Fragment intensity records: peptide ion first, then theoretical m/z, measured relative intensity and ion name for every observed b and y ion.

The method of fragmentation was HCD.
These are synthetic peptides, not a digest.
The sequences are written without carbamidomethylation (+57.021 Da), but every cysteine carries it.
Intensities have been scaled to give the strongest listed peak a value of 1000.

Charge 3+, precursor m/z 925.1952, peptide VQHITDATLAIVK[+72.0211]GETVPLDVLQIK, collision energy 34
<peaks>
1. 1511.87|91 (y13)
2. 1311.75|242 (y12)
3. 1262.71|216 (b12)
4. 1254.73|40 (y11)
5. 1163.64|283 (b11)
6. 1125.69|121 (y10)
7. 1050.56|516 (b10)
8. 1024.64|108 (y9)
9. 979.52|140 (b9)
10. 925.57|1000 (y8)
11. 866.44|190 (b8)
12. 828.52|28 (y7)
13. 765.39|94 (b7)
14. 715.43|73 (y6)
15. 694.35|55 (b6)
16. 600.41|95 (y5)
17. 579.32|49 (b5)
18. 525.78|122 (b10++)
19. 501.34|129 (y4)
20. 490.26|82 (b9++)
21. 478.28|72 (b4)
22. 463.29|44 (y8++)
23. 388.26|78 (y3)
24. 365.19|132 (b3)
25. 260.20|68 (y2)
26. 228.13|29 (b2)
27. 147.11|88 (y1)
</peaks>

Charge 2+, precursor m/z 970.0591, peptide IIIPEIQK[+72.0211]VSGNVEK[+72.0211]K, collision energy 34
<peaks>
1. 1599.86|431 (y13)
2. 1502.81|62 (y12)
3. 1373.76|127 (y11)
4. 1260.68|240 (y10)
5. 1132.62|345 (y9)
6. 932.50|327 (y8)
7. 833.44|590 (y7)
8. 800.43|271 (y13++)
9. 746.40|186 (y6)
10. 689.38|74 (y5)
11. 575.34|71 (y4)
12. 476.27|125 (y3)
13. 347.23|458 (y2)
14. 340.26|71 (b3)
15. 227.18|1000 (b2)
16. 147.11|163 (y1)
</peaks>

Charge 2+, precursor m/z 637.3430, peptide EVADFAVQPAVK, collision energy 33
<peaks>
1. 1045.57|428 (y10)
2. 974.53|222 (y9)
3. 859.50|266 (y8)
4. 712.44|459 (y7)
5. 641.40|292 (y6)
6. 633.29|26 (b6)
7. 542.33|162 (y5)
8. 415.18|46 (b4)
9. 414.27|1000 (y4)
10. 317.22|28 (y3)
11. 300.16|130 (b3)
12. 246.18|116 (y2)
13. 229.12|358 (b2)
14. 147.11|199 (y1)
</peaks>

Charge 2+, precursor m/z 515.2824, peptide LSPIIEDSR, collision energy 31
<peaks>
1. 916.47|95 (y8)
2. 829.44|365 (y7)
3. 732.39|279 (y6)
4. 619.30|1000 (y5)
5. 506.22|229 (y4)
6. 458.74|22 (y8++)
7. 415.22|693 (y7++)
8. 377.18|80 (y3)
9. 262.15|595 (y2)
10. 201.12|302 (b2)
11. 175.12|927 (y1)
</peaks>

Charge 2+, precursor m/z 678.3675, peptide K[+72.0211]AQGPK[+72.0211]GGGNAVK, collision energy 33
<peaks>
1. 1155.61|247 (y12)
2. 1110.55|44 (b11)
3. 1084.57|211 (y11)
4. 956.52|1000 (y10)
5. 899.49|475 (y9)
6. 802.44|70 (y8)
7. 754.41|41 (b6)
8. 602.33|592 (y7)
9. 554.29|33 (b5)
10. 545.30|96 (y6)
11. 542.79|99 (y11++)
12. 488.28|71 (y5)
13. 478.76|64 (y10++)
14. 457.24|94 (b4)
15. 450.25|192 (y9++)
16. 400.22|516 (b3)
17. 317.22|48 (y3)
18. 272.16|439 (b2)
19. 246.18|98 (y2)
20. 147.11|208 (y1)
</peaks>

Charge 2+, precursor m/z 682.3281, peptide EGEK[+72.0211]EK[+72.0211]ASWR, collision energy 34
<peaks>
1. 1234.61|29 (y9)
2. 1177.58|42 (y8)
3. 1048.54|385 (y7)
4. 848.43|1000 (y6)
5. 719.38|916 (y5)
6. 524.77|85 (y7++)
7. 519.27|718 (y4)
8. 516.23|32 (b4)
9. 448.23|574 (y3)
10. 361.20|214 (y2)
11. 360.20|18 (y5++)
12. 316.11|22 (b3)
13. 187.07|100 (b2)
14. 175.12|316 (y1)
</peaks>

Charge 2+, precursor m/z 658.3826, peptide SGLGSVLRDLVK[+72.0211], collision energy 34
<peaks>
1. 1001.60|519 (y8)
2. 914.57|359 (y7)
3. 815.50|1000 (y6)
4. 702.41|608 (y5)
5. 614.35|14 (b7)
6. 501.30|37 (y8++)
7. 501.27|31 (b6)
8. 457.79|7 (y7++)
9. 408.25|11 (y6++)
10. 402.20|35 (b5)
11. 315.17|217 (b4)
12. 258.14|6 (b3)
13. 145.06|5 (b2)
</peaks>

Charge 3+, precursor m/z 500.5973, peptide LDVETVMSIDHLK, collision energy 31
<peaks>
1. 1172.60|118 (y10)
2. 1043.56|364 (y9)
3. 942.51|213 (y8)
4. 875.42|19 (b8)
5. 843.44|1000 (y7)
6. 712.40|996 (y6)
7. 693.85|17 (y12++)
8. 657.35|31 (b6)
9. 636.34|103 (y11++)
10. 625.37|183 (y5)
11. 620.80|9 (b11++)
12. 586.80|48 (y10++)
13. 558.28|186 (b5)
14. 522.28|191 (y9++)
15. 512.28|360 (y4)
16. 471.76|108 (y8++)
17. 457.23|79 (b4)
18. 422.22|95 (y7++)
19. 397.26|316 (y3)
20. 356.70|81 (y6++)
21. 328.19|145 (b3)
22. 313.19|51 (y5++)
23. 260.20|107 (y2)
24. 229.12|922 (b2)
25. 147.11|277 (y1)
</peaks>